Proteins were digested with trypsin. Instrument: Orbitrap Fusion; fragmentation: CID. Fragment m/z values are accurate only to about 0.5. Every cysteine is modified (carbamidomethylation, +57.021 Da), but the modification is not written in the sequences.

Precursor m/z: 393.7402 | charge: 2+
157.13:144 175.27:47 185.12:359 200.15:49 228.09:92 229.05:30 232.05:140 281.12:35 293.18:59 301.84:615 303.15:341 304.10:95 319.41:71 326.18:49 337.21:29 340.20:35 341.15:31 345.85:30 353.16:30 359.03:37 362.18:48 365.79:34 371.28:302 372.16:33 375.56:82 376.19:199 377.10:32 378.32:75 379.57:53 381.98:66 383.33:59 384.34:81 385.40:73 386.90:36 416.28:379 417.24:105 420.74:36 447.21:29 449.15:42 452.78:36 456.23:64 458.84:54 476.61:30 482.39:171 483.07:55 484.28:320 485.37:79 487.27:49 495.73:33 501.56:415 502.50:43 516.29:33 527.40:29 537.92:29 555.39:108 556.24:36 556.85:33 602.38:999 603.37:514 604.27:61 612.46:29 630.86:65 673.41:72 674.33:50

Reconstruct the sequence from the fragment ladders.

The precursor at m/z 393.7402 with charge 2+ has a neutral mass of 785.466 Da.

y ladder as read from the C-terminus, with water plus a proton (19.018) as the base:
y1 175.27: +156.25 = R
y2 232.05: +56.78 = G
y3 303.15: +71.10 = A
y4 416.28: +113.13 = L/I
y5 602.38: +186.10 = W
y6 673.41: +71.03 = A
Gap between the last y ion and the whole peptide (MH+): 113.06 = L/I

Take a proton (1.007) as the start and read the b series from the N-terminus:
b2 185.12: +184.11 = maybe A + L/I, or P + S; order not shown
b3 371.28: +186.16 = W
b4 484.28: +113.00 = L/I
b5 555.39: +71.11 = A
b6 612.46: +57.07 = G
Final b -> MH+ less water: 156.00 = R

Answer: the peptide is LAWLAGR, with calculated mass 785.455 Da. Telling L from I takes more than these masses.

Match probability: 99%
Fragment matches: 602.38 y5, 301.84 y5++, 603.37 y5 13C, 416.28 y4, 185.12 b2, 303.15 y3, 484.28 b4, 371.28 b3, 157.13 a2 or y1-H2O, 232.05 y2, 555.39 b5, 417.24 y4 13C, 485.37 b4 13C, 673.41 y6, 175.27 y1, 556.24 b5 13C, 372.16 b3 13C, 353.16 b3-H2O, 612.46 b6